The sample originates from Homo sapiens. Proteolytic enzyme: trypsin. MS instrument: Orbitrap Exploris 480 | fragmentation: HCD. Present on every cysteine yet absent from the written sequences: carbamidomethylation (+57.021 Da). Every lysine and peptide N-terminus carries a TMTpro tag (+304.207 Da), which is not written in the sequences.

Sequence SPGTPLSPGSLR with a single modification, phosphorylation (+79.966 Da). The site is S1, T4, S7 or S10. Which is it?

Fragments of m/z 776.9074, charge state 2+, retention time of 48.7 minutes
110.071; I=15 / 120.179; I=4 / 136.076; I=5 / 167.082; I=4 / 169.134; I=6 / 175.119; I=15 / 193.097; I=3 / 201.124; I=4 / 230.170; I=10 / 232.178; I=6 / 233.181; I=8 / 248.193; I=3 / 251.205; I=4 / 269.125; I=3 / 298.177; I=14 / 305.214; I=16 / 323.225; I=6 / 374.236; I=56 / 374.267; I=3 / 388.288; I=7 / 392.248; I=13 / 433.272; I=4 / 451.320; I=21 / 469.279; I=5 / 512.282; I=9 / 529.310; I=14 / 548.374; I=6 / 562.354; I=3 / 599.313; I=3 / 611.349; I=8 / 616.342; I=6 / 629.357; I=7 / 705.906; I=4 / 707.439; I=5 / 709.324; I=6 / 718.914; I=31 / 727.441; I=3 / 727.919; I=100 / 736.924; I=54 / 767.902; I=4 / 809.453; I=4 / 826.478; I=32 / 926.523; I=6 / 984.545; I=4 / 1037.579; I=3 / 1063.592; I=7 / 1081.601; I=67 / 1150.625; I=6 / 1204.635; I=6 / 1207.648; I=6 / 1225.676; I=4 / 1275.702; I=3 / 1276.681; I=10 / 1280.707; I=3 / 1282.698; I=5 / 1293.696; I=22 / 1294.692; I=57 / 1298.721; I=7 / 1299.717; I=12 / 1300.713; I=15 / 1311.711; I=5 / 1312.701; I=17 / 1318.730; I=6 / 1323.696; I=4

The answer is S1, corresponding to S(+79.97)PGTPLSPGSLR. The fragment evidence, y10 at 984.545 and y11 at 1081.601, agrees with S1 but not with T4. A fit to y6 at 616.342, y8 at 826.478 and y11 at 1081.601 is obtained with S1 and not with S7. There is a fit between y5 at 529.310, y8 at 826.478 and y11 at 1081.601 and S1, and none between y5 at 529.310, y8 at 826.478 and y11 at 1081.601 and S10.

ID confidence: confident, 99%
Ion assignments:
175.119 → y1
298.177 → int PLS
305.214 → cleaved tag
512.282 → y5-NH3
529.310 → y5
599.313 → y6-NH3
616.342 → y6
629.357 → b4-H3PO4
709.324 → b4-H2O
727.919 → prec-H3PO4^2
767.902 → prec-H2O^2
809.453 → y8-NH3
826.478 → y8
926.523 → b7-H3PO4
984.545 → y10
1063.592 → y11-H2O
1081.601 → y11
1280.707 → b11-H3PO4